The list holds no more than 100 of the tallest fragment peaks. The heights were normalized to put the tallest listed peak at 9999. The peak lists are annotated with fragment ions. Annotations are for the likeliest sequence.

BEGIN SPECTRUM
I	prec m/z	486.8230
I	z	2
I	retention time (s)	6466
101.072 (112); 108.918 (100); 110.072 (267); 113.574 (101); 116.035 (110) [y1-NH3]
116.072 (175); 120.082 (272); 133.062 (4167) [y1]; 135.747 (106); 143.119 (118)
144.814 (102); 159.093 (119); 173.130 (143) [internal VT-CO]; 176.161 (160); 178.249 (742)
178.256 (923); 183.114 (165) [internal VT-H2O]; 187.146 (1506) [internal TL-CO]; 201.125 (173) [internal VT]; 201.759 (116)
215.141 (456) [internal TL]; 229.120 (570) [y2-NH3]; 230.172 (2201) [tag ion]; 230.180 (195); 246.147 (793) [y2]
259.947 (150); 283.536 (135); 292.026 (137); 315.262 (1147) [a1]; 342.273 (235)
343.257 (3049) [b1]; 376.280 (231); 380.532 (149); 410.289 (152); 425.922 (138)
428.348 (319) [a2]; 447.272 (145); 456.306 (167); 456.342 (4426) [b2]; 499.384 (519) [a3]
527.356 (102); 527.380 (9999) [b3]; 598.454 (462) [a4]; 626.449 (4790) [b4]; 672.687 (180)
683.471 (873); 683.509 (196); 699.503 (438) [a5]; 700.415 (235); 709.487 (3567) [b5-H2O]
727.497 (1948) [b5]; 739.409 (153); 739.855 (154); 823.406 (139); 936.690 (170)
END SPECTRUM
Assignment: (tmt)-ILAVTLN
Conf.: very strong, 99%
Chemical formula: C42[13C]4H82N9[15N]O12 | Monoisotopic mass: 971.6218 Da | Mass error: +9.9 ppm | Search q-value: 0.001 | Neutral mass: 971.631 Da | Cleavage: one end was not made by the enzyme | Order not shown by the fragments: none

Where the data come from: The sample under study is from Desulfitobacterium hafniense DCB-2. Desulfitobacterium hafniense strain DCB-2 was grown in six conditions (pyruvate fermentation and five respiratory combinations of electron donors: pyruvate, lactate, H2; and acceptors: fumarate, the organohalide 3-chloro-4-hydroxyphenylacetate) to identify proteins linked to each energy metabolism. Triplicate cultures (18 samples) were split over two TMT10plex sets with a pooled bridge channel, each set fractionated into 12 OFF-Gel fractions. Recorded for this sample: strain: DCB-2; material: cells; extract: OFF-Gel peptide fraction; fraction: 05. Proteins were proteolysed with trypsin. The spectra come from Orbitrap Fusion Lumos, and fragmentation was by HCD.